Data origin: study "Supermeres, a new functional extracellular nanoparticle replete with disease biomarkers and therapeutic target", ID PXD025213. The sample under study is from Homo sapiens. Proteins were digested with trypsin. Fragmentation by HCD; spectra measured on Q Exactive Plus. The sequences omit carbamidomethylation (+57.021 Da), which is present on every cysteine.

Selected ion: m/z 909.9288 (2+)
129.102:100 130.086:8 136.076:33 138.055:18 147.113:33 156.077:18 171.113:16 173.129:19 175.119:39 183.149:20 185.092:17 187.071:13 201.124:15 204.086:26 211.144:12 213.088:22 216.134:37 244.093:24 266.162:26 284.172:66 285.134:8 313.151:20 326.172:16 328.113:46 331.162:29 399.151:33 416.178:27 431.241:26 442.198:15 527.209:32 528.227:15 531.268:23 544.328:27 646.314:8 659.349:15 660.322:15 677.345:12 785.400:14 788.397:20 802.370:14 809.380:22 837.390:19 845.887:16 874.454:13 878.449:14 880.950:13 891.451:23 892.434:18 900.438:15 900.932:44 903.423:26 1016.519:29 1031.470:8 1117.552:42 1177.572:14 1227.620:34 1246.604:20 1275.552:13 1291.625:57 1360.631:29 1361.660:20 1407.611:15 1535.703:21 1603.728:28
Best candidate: SKDQNETLDEDLFHK
ID confidence: near certain, 99%
Alternatives: none in contention
Mods: none; Chemical formula: C77H119N21O30; Precursor mass error: -0.1 ppm; Explained intensity: 45%; Backbone bonds with an ion: 13 of 14; Protein: Fermitin family homolog 1 (FERMT1, Q9BQL6); Protein positions: 657-671; Taxon: Homo sapiens; Precursor neutral mass: 1817.843 Da; Order not shown by the fragments: S1-K2
Assigned peaks: y1-H2O 129.102, y1-NH3 130.086, y1 147.113, b2 216.134, y2-H2O 266.162, y2 284.172, b3-H2O 313.151, b3 331.162, y3 431.241, b4-NH3 442.198, y4 544.328, y5 659.349, y6 788.397, y13++ 802.370, prec-H2O++ 900.932, y7 903.423, y8 1016.519, b9 1031.470, y9 1117.552, y10 1246.604, b11 1275.552, y11 1360.631, b13 1535.703, y13 1603.728